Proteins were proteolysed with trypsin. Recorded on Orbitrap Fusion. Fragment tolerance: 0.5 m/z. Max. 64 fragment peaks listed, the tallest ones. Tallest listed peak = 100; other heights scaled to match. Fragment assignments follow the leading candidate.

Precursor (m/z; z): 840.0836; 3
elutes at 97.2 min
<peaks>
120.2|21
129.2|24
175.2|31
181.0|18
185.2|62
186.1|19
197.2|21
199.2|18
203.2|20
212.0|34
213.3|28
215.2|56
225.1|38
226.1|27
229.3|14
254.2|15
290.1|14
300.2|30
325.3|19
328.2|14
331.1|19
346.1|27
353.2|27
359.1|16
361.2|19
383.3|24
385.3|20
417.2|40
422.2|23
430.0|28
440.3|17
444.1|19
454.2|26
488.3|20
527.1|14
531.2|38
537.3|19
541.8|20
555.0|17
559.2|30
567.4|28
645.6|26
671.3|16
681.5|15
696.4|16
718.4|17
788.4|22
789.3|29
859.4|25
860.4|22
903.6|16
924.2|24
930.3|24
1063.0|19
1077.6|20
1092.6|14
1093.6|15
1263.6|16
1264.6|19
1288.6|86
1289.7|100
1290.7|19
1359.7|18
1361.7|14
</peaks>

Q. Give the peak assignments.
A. y11+ = 1288.6, a2+ = 215.2, b2-H2O+ = 225.1, y1+ = 175.2, b3+ = 300.2, y5+ = 567.4, b4-H2O+ = 353.2, y4+ = 454.2, y7+ = 859.4, y17++ = 924.2, y3+ = 383.3, y9+ = 1077.6, y12+ = 1359.7, b5-H2O+ = 440.3, y6+ = 696.4, y12-H2O++ = 671.3

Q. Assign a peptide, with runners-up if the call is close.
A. ELGASDVPTFAAAPNFAYELAAHR (prob. 99%)

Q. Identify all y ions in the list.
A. y1, y3, y4, y5, y6, y7, y9, y11, y12 and y17.

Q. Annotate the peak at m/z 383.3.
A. Assignment for m/z 383.3: y3+, i.e. the last 3 residues (AHR), charge 1+.

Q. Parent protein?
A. Acyl-CoA ligase FadD31 (MSMEI_4200, I7G4U9), residues 277 to 300 (other genes whose proteins hold it: 1).